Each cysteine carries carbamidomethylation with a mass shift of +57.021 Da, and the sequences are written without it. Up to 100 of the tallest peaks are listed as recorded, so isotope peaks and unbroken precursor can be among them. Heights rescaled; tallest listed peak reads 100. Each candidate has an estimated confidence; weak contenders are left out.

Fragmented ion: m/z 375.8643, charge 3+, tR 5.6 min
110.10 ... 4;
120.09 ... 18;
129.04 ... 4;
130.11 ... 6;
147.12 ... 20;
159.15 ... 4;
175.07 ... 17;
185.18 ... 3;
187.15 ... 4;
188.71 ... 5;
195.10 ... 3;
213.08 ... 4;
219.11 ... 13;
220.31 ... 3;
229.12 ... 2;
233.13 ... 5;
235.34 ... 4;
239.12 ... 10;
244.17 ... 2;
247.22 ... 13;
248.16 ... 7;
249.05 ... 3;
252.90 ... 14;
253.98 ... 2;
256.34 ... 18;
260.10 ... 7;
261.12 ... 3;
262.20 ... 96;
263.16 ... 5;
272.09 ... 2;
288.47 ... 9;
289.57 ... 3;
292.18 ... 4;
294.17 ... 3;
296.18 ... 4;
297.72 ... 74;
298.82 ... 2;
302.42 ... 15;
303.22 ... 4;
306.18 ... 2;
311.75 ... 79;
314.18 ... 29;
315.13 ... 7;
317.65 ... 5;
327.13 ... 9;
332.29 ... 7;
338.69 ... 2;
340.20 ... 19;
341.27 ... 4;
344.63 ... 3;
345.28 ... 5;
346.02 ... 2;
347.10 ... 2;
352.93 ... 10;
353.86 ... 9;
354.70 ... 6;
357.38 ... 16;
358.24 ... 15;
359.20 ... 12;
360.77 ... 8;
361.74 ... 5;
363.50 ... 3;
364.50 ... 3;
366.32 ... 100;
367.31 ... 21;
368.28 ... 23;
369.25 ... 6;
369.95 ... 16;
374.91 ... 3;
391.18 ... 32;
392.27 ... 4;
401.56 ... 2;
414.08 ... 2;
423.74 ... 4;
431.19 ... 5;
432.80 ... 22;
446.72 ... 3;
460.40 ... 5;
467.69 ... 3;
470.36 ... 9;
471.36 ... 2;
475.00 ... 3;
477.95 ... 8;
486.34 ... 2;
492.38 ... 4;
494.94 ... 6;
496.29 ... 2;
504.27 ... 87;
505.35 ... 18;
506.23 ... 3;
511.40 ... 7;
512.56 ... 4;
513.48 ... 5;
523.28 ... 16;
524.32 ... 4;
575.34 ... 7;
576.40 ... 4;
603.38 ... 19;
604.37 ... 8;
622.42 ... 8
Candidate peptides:
#1 HTHFVLESR | 99%
Modified residues: none
Chemical formula: C50H76N16O14
Calculated monoisotopic mass: 1124.5727 Da
Error: -1.4 ppm
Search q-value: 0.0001
From protein: Uncharacterized protein (Tb08.29O9.64, Q580I0)
Stretches of unproven order: H1-T2, H3-F4
Fragment assignments: 175.07 [y1] | 262.20 [y2] | 391.18 [y3] | 504.27 [y4] | 252.90 [y4²⁺] | 603.38 [y5] | 302.42 [y5²⁺] | 239.12 [b2] | 523.28 [b4] | 622.42 [b5] | 311.75 [b5²⁺] | 368.28 [b6²⁺] | 432.80 [b7²⁺] | 369.95 [prec-H2O³⁺] | 120.09 [imm(F)] | 392.27 [y3 M+1] | 505.35 [y4 M+1] | 524.32 [b4 M+1] | 604.37 [y5 M+1]

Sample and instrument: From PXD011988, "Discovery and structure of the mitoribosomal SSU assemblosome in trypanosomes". The sample comes from Trypanosoma brucei brucei TREU927. Conditions of this sample: strain: TREU927; material: affinity-purified mitoribosomal small subunit assembly intermediate. The digestion used trypsin. Run on LTQ Orbitrap Elite. Fragment m/z values are accurate only to about 0.5.